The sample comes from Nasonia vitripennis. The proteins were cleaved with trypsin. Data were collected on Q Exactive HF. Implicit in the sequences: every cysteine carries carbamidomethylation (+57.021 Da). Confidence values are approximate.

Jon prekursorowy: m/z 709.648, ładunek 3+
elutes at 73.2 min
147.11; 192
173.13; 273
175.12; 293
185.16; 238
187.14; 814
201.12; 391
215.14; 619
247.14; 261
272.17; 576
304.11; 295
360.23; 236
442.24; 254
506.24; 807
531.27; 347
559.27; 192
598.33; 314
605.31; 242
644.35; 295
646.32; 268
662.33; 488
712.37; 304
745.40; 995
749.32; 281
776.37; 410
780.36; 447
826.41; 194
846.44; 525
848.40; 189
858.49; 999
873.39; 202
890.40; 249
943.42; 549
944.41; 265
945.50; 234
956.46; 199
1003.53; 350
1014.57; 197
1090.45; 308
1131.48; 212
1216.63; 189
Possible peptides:
1. LPGFYSDYM(ox)FNNGVSM(ox)PR (99%)
Theoretical neutral mass: 2125.9237 Da | Backbone bonds with an ion: 10 of 17 | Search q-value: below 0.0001 | Source protein: Uncharacterized protein (A0A7M7TCF4) | Position in protein: 312-329 | Neutral mass: 2125.922 Da | Order not fixed by the main ion series: L1-D7, S15-M16
Fragment assignments:
175.12 y1
272.17 y2
506.24 y4
605.31 y5
662.33 y6
776.37 y7
890.40 y8
780.36 b7
943.42 b8
1090.45 b9
442.24 y4-CH4SO
598.33 y6-CH4SO
712.37 y7-CH4SO
826.41 y8-CH4SO
873.39 y8-NH3